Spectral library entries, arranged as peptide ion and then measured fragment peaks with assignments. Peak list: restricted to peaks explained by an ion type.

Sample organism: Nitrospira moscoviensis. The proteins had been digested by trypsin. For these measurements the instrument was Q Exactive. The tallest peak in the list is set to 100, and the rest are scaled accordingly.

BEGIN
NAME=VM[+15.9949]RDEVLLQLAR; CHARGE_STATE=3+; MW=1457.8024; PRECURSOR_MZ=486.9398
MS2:
'101.071' '27' (immonium Q)
'102.055' '17' (immonium E)
'158.092' '18' (y1-NH3)
'175.118' '100' (y1)
'183.112' '12' (b2-CH4SO)
'246.156' '13' (y2)
'359.239' '34' (y3)
'469.287' '13' (y4-H2O)
'600.379' '55' (y5)
'647.280' '33' (b5)
'713.466' '18' (y6)
'746.348' '37' (b6)
END
Assignment confidence: 0.99

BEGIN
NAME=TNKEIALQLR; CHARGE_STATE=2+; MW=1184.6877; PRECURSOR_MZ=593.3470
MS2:
'84.044' '5' (immonium E-H2O)
'84.081' '26' (immonium K-NH3)
'86.097' '100' (immonium L/I)
'102.055' '8' (immonium E)
'158.092' '4' (y1-NH3)
'175.118' '17' (y1)
'199.071' '6' (b2-NH3)
'216.098' '10' (b2)
'288.202' '5' (y2)
'327.160' '4' (b3-NH3)
'416.258' '6' (y3)
'455.220' '6' (b4-H2O)
'473.234' '4' (b4)
'485.803' '6' (y8^2+)
'529.342' '5' (y4)
'600.376' '18' (y5)
'713.462' '26' (y6)
'842.512' '32' (y7)
'970.591' '7' (y8)
END
Assignment confidence: 0.99

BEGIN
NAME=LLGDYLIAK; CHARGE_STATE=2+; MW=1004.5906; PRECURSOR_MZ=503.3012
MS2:
'84.081' '6' (immonium K-NH3)
'86.097' '100' (immonium L/I)
'129.102' '7' (y1-H2O)
'130.086' '2' (y1-NH3)
'136.075' '11' (immonium Y)
'143.117' '2' (int. LG-CO)
'147.112' '5' (y1)
'157.133' '1' (int. IA-CO)
'171.112' '1' (int. LG)
'185.128' '2' (int. IA)
'199.180' '35' (a2)
'218.150' '7' (y2)
'227.174' '6' (b2)
'249.161' '1' (int. YL-CO)
'277.153' '2' (int. YL)
'286.140' '1' (int. LGD)
'331.233' '6' (y3)
'336.117' '14' (int. GDY)
'392.179' '1' (int. DYL)
'399.223' '1' (b4)
'444.319' '1' (y4)
'449.201' '11' (int. LGDY)
'534.288' '2' (a5)
'562.283' '4' (b5)
'607.374' '3' (y5)
'779.425' '9' (y7)
'892.509' '3' (y8)
END
Assignment confidence: 0.99

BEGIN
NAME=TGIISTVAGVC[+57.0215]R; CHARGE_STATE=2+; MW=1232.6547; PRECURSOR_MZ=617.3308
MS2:
'86.097' '100' (immonium L/I)
'112.086' '4' (immonium R-NH3)
'129.102' '18' (int. GV-CO)
'157.096' '4' (int. GV)
'159.076' '7' (b2)
'175.118' '15' (y1)
'201.122' '5' (int. IS)
'228.134' '5' (int. VAG)
'244.164' '4' (a3)
'272.159' '31' (b3)
'318.121' '4' (y2-NH3)
'335.147' '4' (y2)
'434.216' '2' (y3)
'491.239' '10' (y4)
'562.275' '16' (y5)
'661.336' '11' (y6)
'762.386' '13' (y7)
'849.420' '42' (y8)
'962.502' '16' (y9)
END
Assignment confidence: 0.99